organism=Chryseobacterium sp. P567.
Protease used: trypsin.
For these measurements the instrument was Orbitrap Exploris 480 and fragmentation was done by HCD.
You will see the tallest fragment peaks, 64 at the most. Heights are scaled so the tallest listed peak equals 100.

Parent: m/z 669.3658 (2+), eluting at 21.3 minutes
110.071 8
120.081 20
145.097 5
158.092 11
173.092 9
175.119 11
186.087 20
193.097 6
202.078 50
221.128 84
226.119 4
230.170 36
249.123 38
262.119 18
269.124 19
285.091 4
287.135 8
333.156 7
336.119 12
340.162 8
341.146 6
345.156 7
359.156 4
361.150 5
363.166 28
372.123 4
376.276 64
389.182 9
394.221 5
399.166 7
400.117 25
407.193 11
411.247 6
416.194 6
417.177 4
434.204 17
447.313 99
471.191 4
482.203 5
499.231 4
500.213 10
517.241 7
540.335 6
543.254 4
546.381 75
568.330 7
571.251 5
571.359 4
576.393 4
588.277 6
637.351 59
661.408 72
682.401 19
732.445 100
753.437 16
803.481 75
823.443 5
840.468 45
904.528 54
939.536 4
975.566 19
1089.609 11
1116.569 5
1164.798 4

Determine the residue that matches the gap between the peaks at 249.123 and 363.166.
Taking the difference yields 114.043, in agreement with asparagine (N), residue mass 114.043.

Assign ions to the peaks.
imm F at 120.081 | int. AT-CO at 145.097 | int. NA-CO at 158.092 | int. AT at 173.092 | int. NA at 186.087 | a2 at 221.128 | tag ion at 230.170 | b2 at 249.123 | int. FN at 262.119 | int. NAT-H2O at 269.124 | int. NAT at 287.135 | int. FNA at 333.156 | b3-H2O at 345.156 | int. TAAD at 359.156 | b3 at 363.166 | y1 at 376.276 | b4-H2O at 416.194 | b4-NH3 at 417.177 | b4 at 434.204 | y2 at 447.313 | b5-H2O at 517.241 | y3 at 546.381 | b6-H2O at 588.277 | y4 at 661.408 | y5 at 732.445 | y6 at 803.481 | y7 at 904.528 | y8 at 975.566 | y9 at 1089.609

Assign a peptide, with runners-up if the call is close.
1) TFNATAADVAK(+229.16) | 99%

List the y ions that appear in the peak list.
y1, y2, y3, y4, y5, y6, y7, y8 and y9.

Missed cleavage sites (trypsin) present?
No site was missed.

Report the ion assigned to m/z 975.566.
At m/z 975.566 the ion is y8, which denotes the last 8 residues (ATAADVAK), charge 1+.